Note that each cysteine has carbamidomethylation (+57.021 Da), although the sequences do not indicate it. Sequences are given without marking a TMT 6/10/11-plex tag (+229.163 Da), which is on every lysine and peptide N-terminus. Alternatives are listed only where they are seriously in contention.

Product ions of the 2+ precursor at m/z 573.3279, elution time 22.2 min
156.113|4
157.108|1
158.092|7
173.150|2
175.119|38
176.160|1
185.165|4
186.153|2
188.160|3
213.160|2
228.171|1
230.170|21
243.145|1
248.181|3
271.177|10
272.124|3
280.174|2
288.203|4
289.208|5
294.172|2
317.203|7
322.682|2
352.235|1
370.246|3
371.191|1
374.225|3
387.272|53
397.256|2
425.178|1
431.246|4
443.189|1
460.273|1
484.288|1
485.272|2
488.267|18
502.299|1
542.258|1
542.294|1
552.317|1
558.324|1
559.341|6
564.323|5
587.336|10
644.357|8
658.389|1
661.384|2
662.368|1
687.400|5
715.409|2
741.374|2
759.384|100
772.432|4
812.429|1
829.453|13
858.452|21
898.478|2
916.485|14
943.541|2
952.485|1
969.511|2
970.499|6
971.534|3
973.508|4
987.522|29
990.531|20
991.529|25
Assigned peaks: 157.108: y1-H2O | 158.092: y1-NH3 | 175.119: y1 | 185.165: internal-VL-CO | 213.160: internal-VL | 230.170: intact tag | 271.177: y2-NH3 | 272.124: internal-VGD | 288.203: y2 | 289.208: a1 | 317.203: b1 | 370.246: y3-NH3 | 371.191: internal-VGDV | 374.225: b2 | 387.272: y3 | 431.246: b3 | 460.273: a4 | 484.288: y4-H2O | 485.272: y4-NH3 | 488.267: b4 | 502.299: y4 | 542.294: y5-NH3 | 559.341: a5 | 564.323: prec-H2O^2 | 587.336: b5 | 644.357: b6 | 658.389: y6 | 715.409: y7 | 741.374: b7-H2O | 759.384: b7 | 772.432: y8 | 812.429: y9-NH3 | 829.453: y9 | 858.452: b8 | 943.541: a9 | 971.534: b9
Candidates:
  SGGGVGDVLR | almost certain
Formula: C45[13C]4H85N14[15N]O16; Theoretical neutral mass: 1144.6403 Da; Backbone bonds with an ion: 9 of 9; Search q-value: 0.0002; From protein: Inositol 1,4,5-trisphosphate-gated calcium channel ITPR1 (Itpr1, P29994); Location: 2545-2554; Species: Rattus norvegicus; Observed mass: 1144.641 Da

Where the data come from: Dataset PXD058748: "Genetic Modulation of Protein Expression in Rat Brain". The sample under study is from Rattus norvegicus. Experimental condition: material: whole brain. The proteins underwent trypsin digestion. How were the spectra acquired? On Orbitrap Fusion, using HCD.